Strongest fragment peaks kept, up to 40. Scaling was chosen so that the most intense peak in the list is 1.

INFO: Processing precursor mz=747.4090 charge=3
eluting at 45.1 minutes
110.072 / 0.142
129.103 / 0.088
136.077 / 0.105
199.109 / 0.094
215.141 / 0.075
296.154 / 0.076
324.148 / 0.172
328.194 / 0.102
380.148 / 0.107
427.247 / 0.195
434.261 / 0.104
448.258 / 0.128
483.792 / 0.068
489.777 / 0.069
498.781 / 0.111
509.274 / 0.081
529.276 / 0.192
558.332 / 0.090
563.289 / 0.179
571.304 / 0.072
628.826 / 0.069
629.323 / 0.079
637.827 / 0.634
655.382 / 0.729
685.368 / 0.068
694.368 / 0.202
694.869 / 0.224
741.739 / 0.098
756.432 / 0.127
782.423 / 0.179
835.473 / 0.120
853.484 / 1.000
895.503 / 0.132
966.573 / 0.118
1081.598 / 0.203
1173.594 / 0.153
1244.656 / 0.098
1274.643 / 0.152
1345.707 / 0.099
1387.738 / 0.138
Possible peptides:
1. EKRDPGVITYDLPTPPGEKK: 0.99
PTMs: none; Calculated monoisotopic mass: 2239.1848 Da; Explained intensity: 88%; From protein: Valine--tRNA ligase (VARS1, P26640); Location: 271-290; Measured neutral mass: 2239.205 Da
Matched peaks: 129.103 = y1-H2O, 136.077 = immonium Y, 199.109 = int(PT), 215.141 = int(IT), 328.194 = y6++, 380.148 = int(TYD), 427.247 = y8++, 448.258 = b8++, 483.792 = y9++, 489.777 = b9-H2O++, 498.781 = b9++, 509.274 = int(PPGEK), 529.276 = b4, 558.332 = y5, 571.304 = b10-H2O++, 628.826 = b11-H2O++, 629.323 = b11-NH3++, 637.827 = b11++, 655.382 = y6, 685.368 = b12-H2O++, 694.368 = b12++, 694.869 = b12++ isotope, 741.739 = precursor-NH3+++, 756.432 = y7, 782.423 = b7, 835.473 = y8-H2O, 853.484 = y8, 895.503 = b8, 966.573 = y9, 1081.598 = y10, 1244.656 = y11, 1274.643 = b11, 1345.707 = y12, 1387.738 = b12

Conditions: Biological source: Homo sapiens. Triplex SILAC-labelled cells treated with DMSO or lenalidomide; lysates digested, either anti-K-ε-GG (diGly) peptide enrichment or whole proteome; basic reversed-phase fractionation; LC-MS/MS on Q Exactive. Sample conditions: extract: whole proteome; method: triplex SILAC (light/medium/heavy), basic reversed-phase fractionation, Q Exactive; silac mix: light lenalidomide 1 uM, medium lenalidomide 10 uM, heavy DMSO; fraction: 01. Proteins were cut into peptides with trypsin. Acquired with HCD fragmentation.